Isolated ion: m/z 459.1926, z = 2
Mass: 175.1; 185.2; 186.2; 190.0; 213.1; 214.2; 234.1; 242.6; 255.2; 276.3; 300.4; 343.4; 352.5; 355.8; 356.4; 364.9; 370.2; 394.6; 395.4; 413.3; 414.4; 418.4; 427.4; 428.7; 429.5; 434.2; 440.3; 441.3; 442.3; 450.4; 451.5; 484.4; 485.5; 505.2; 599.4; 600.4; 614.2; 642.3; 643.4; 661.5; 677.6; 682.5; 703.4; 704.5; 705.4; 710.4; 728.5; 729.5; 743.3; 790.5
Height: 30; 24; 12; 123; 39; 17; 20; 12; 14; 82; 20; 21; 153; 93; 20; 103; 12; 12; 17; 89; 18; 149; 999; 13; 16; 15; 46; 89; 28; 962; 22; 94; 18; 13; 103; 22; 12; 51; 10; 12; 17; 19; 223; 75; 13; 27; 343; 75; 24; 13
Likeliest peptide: (+42.01)-M(+15.99)EDAHTR (99%)
Theoretical neutral mass: 916.3709 Da
Precursor mass error: -0.3 ppm
Explained intensity: 51%
Bonds covered: 6 of 6
Neutral mass: 916.371 Da
Marked peaks: 175.1 y1+, 190.0 b1+, 276.3 y2+, 355.8 y6-H2O++, 364.9 y6++, 413.3 y3+, 414.4 y3+ 13C, 450.4 p-H2O++, 484.4 y4+, 485.5 y4+ 13C, 599.4 y5+, 600.4 y5+ 13C, 642.3 b5+, 643.4 b5+ 13C, 710.4 y6-H2O+, 728.5 y6+, 729.5 y6+ 13C, 743.3 b6+

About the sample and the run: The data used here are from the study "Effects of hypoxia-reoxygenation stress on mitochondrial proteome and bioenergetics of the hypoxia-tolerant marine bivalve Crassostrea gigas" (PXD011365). Organism: Magallana gigas. Experimental condition: material: gill mitochondria. Digestion enzyme: trypsin. Peptide fragmentation: CID. Fragment m/z values are accurate only to about 0.5.